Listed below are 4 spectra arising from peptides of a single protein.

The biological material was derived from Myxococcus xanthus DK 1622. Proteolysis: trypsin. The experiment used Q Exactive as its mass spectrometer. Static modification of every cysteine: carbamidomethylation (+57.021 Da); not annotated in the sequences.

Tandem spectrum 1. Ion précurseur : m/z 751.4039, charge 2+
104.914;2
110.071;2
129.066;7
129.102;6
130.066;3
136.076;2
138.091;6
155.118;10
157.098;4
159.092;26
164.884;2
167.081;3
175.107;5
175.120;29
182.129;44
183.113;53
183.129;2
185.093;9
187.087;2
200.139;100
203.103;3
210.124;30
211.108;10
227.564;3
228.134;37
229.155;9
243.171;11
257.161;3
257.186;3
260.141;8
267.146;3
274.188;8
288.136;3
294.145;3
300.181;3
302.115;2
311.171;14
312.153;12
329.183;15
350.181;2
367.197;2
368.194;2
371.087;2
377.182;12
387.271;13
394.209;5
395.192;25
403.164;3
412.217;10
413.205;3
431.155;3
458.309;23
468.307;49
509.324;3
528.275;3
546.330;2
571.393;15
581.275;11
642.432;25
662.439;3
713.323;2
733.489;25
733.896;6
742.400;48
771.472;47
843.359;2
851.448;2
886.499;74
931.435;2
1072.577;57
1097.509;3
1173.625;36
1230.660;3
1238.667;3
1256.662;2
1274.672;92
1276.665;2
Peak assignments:
| m/z | ion |
|---|---|
| 175.120 | y1 +R |
| 274.188 | y2 +V |
| 387.271 | y3 +L |
| 458.309 | y4 +A |
| 571.393 | y5 +L |
| 642.432 | y6 +A |
| 771.472 | y7 +E |
| 886.499 | y8 +D |
| 1072.577 | y9 +W |
| 1173.625 | y10 +T |
| 1274.672 | y11 +T |
| 228.134 | b2 +QV |
| 329.183 | b3 +T |
| 257.161 | y2-NH3 |
| 528.275 | y9-NH3++ |
| 1256.662 | y11-H2O |
| 210.124 | b2-H2O |
| 211.108 | b2-NH3 |
| 311.171 | b3-H2O |
| 312.153 | b3-NH3 |
| 412.217 | b4-H2O |
| 413.205 | b4-NH3 |
| 713.323 | b6-H2O |
| 843.359 | b7-NH3 |
| 200.139 | a2 |
| 742.400 | prec-H2O++ |
| 175.107 | int(TT-CO) |
| 185.093 | int(TT-H2O) |
| 203.103 | int(TT) |
| 260.141 | int(TW-CO) |
| 288.136 | int(TW) |
| 302.115 | int(WD) |
| 403.164 | int(TWD) |
| 431.155 | int(WDE) |
| 159.092 | imm(W) |
Match: QVTTWDEALALVR (0.99)

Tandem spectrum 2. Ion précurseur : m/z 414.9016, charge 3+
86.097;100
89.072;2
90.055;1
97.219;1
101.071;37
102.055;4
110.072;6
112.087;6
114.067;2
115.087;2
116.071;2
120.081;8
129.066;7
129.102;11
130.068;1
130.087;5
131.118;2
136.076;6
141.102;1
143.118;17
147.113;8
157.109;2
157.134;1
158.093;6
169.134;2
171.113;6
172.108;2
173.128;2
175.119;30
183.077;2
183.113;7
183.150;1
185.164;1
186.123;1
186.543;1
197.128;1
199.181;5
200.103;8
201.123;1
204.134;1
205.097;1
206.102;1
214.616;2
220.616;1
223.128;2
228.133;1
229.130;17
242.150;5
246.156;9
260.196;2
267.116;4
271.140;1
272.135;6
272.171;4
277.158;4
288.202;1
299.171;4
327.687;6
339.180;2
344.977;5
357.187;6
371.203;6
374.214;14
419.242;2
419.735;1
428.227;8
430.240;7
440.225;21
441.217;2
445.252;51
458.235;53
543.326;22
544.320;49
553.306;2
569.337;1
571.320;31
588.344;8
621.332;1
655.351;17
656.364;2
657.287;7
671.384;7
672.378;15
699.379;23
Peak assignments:
| m/z | ion |
|---|---|
| 175.119 | y1 +R |
| 246.156 | y2 +A |
| 374.214 | y3 +Q |
| 445.252 | y4 +A |
| 223.128 | y4++ |
| 544.320 | y5 +V |
| 672.378 | y6 +Q |
| 272.135 | b2 +RD |
| 371.203 | b3 +V |
| 458.235 | b4 +S |
| 571.320 | b5 +I |
| 699.379 | b6 +Q |
| 157.109 | y1-H2O |
| 158.093 | y1-NH3 |
| 229.130 | y2-NH3 |
| 357.187 | y3-NH3 |
| 428.227 | y4-NH3 |
| 214.616 | y4-NH3++ |
| 655.351 | y6-NH3 |
| 440.225 | b4-H2O |
| 220.616 | b4-H2O++ |
| 553.306 | b5-H2O |
| 277.158 | b5-H2O++ |
| 430.240 | a4 |
| 543.326 | a5 |
| 671.384 | a6 |
| 143.118 | int(VA-CO) |
| 171.113 | int(VA) |
| 172.108 | int(AQ-CO) |
| 173.128 | int(SI-CO) |
| 183.113 | int(SI-H2O) |
| 200.103 | int(AQ) |
| 201.123 | int(SI) |
| 228.133 | int(QV) |
| 242.150 | int(IQ) |
| 271.140 | int(AQA) |
| 299.171 | int(QVA) |
| 86.097 | imm(L/I) |
| 101.071 | imm(Q) |
| 112.087 | imm(R-NH3) |
Match: RDVSIQVAQAR (0.99)

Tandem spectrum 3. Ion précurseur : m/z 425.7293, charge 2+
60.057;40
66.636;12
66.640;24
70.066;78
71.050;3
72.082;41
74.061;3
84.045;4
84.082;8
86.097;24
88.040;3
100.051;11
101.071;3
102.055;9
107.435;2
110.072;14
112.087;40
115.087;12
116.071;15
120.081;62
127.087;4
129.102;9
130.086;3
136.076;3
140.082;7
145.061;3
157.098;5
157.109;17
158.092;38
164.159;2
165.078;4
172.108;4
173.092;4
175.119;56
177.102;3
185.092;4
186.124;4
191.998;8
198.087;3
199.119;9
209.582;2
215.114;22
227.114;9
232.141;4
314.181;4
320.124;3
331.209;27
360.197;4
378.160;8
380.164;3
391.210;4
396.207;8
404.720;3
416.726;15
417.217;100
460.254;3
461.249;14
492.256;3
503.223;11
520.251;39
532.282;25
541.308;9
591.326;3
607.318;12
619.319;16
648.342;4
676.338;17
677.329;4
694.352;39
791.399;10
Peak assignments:
| m/z | ion |
|---|---|
| 175.119 | y1 +R |
| 232.141 | y2 +G |
| 331.209 | y3 +V |
| 460.254 | y4 +E |
| 607.318 | y5 +F |
| 694.352 | y6 +S |
| 391.210 | b3 +RSF |
| 520.251 | b4 +E |
| 619.319 | b5 +V |
| 676.338 | b6 +G |
| 157.109 | y1-H2O |
| 158.092 | y1-NH3 |
| 215.114 | y2-NH3 |
| 314.181 | y3-NH3 |
| 677.329 | y6-NH3 |
| 227.114 | b2-NH3 |
| 503.223 | b4-NH3 |
| 492.256 | a4 |
| 591.326 | a5 |
| 648.342 | a6 |
| 416.726 | prec-H2O++ |
| 417.217 | prec-NH3++ |
| 129.102 | int(VG-CO) |
| 157.098 | int(VG) |
| 72.082 | imm(V) |
| 84.045 | imm(E-H2O) |
| 102.055 | imm(E) |
| 112.087 | imm(R-NH3) |
| 120.081 | imm(F) |
Match: RSFEVGR (0.99)
Probable co-eluting peptide: DGFATGQR (2+, m/z 426.20): b3 320.124, y3 360.197, y4 461.249, y5 532.282

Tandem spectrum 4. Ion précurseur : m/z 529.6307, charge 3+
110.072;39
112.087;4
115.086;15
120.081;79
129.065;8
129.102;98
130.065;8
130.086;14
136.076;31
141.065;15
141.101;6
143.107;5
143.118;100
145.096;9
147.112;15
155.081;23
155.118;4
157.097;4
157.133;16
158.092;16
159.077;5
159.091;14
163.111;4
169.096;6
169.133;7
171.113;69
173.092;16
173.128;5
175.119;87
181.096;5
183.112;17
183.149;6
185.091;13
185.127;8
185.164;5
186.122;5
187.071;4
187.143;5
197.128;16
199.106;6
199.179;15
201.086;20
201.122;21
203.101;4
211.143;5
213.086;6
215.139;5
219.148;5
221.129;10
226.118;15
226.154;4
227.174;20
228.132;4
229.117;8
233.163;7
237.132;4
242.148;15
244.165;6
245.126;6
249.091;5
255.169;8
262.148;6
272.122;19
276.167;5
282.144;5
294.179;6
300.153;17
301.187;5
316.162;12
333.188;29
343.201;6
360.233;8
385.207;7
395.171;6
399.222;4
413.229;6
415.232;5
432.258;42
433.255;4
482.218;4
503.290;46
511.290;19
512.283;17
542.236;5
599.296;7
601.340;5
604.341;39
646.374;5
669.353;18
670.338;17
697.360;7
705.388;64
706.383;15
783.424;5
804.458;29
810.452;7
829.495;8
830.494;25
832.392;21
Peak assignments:
| m/z | ion |
|---|---|
| 175.119 | y1 +R |
| 262.148 | y2 +S |
| 333.188 | y3 +A |
| 432.258 | y4 +V |
| 503.290 | y5 +A |
| 604.341 | y6 +T |
| 705.388 | y7 +T |
| 804.458 | y8 +V |
| 171.113 | b2 +AV |
| 300.153 | b3 +E |
| 399.222 | b4 +V |
| 599.296 | b6 +AE |
| 670.338 | b7 +A |
| 783.424 | b8 +L |
| 158.092 | y1-NH3 |
| 245.126 | y2-NH3 |
| 316.162 | y3-NH3 |
| 415.232 | y4-NH3 |
| 282.144 | b3-H2O |
| 143.118 | a2 |
| 242.148 | int(AVA) |
| 272.122 | int(AEA) |
| 385.207 | int(AEAL) |
| 112.087 | imm(R-NH3) |
Match: AVEVAEALVTTAVASR (0.99)

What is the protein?
Efflux transporter, HAE1 family, outer membrane efflux protein (MXAN_5030, Q1D2D8).

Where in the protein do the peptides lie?
QVTTWDEALALVR (48-60), RDVSIQVAQAR (374-384), AVEVAEALVTTAVASR (386-401), RSFEVGR (413-419).

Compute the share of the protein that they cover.
The peptides include 47 of the 462 residues of the protein (10%).